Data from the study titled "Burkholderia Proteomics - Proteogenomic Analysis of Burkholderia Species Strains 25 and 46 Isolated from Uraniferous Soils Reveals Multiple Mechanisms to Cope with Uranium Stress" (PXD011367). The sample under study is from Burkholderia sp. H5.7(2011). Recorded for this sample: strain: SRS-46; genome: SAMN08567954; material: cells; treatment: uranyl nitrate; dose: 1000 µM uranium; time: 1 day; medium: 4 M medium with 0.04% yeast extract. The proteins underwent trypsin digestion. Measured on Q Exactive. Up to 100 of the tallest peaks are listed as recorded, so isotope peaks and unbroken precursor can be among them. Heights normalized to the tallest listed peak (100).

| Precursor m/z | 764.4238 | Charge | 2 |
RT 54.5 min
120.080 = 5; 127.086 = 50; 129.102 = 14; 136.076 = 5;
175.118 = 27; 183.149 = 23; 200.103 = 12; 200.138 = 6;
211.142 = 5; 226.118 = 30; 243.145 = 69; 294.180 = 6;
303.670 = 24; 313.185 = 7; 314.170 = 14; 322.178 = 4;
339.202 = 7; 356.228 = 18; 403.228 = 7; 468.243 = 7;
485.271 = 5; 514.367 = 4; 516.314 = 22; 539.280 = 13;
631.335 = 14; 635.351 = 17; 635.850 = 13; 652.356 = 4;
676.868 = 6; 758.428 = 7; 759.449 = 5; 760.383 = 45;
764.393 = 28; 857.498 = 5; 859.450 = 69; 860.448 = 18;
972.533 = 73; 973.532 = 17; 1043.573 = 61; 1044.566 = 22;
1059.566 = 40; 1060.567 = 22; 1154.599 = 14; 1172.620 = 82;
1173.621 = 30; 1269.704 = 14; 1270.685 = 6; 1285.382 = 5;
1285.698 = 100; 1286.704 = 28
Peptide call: AK(carb)LEALVEDLVER (moderate); alternatively (carb)-AKLEALVEDLVER (very weak)
Too few site-determining ions to place the modification firmly.
Assigned peaks for the first candidate:
- 175.118: y1+
- 226.118: b2-NH3+
- 243.145: b2+
- 314.170: int. LEA
- 339.202: b3-NH3+
- 356.228: b3+
- 403.228: y3+
- 468.243: b4-NH3+
- 485.271: b4+
- 516.314: y4+
- 539.280: b5-NH3+
- 631.335: y5+
- 760.383: y6+
- 859.450: y7+
- 860.448: y7+ iso1
- 972.533: y8+
- 973.532: y8+ iso1
- 1043.573: y9+
- 1154.599: y10-H2O+
- 1172.620: y10+
- 1173.621: y10+ iso1
- 1285.698: y11+
- 1286.704: y11+ iso1